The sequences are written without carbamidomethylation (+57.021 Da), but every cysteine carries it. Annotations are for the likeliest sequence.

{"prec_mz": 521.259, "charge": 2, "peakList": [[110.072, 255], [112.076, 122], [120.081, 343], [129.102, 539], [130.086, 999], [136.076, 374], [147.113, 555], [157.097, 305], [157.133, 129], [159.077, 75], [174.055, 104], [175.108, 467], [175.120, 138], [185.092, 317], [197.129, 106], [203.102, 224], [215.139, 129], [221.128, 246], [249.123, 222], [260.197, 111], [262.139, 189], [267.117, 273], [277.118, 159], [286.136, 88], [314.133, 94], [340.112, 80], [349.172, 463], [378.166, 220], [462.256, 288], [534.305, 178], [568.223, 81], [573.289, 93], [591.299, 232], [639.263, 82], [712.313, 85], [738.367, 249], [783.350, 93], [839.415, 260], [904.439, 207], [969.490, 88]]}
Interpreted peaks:
ion	m/z
immonium F	120.08
y1-18	129.10
y1-17	130.09
y1	147.11
a2	175.11
b2-18	185.09
b2	203.10
internal-TF-28	221.13
internal-TF	249.12
y2	262.14
internal-FE	277.12
y3	349.17
internal-TFE	378.17
y4	462.26
y5-18	573.29
y5	591.30
y6	738.37
y7	839.42
Putative peptide: TTTFEISDK (99%)
Modified residues: none | Formula: C45H72N10O18 | Share of listed intensity explained: 65% | Cleavages seen: 7 of 8 | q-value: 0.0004 | Source protein: Nuclear pore complex protein Nup153 (LOC118267598, A0A9R0EIW8) | Position in protein: 681-689 | Protein's organism: Spodoptera frugiperda

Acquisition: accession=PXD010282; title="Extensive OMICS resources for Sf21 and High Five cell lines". Species listed for the study: Spodoptera frugiperda and Trichoplusia ni. Sample details: strain: Sf21; material: cells; extract: tryptic peptides, high pH reversed-phase prefractionated; method: MaxQuant Andromeda peak list, HCD FTMS. Digestion: trypsin. Processing: isotope clusters collapsed and converted to charge 1; other peaks left as measured.